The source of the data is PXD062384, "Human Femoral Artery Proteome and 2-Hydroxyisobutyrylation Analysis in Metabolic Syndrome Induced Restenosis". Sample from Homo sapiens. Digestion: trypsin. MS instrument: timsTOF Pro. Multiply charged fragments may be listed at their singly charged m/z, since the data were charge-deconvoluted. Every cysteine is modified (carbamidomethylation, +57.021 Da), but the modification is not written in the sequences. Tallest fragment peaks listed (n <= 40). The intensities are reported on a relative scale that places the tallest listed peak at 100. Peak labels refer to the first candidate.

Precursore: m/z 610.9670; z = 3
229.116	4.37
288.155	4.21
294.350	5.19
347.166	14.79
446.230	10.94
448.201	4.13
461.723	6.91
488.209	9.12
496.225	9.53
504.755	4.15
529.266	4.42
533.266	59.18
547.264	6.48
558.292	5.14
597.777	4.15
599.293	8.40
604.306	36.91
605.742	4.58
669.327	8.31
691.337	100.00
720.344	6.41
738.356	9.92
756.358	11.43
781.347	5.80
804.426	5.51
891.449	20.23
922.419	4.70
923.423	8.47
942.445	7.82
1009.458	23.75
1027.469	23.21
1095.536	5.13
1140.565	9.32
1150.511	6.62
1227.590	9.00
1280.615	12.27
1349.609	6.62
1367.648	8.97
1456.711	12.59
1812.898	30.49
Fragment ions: no assignments
Candidate: no confident match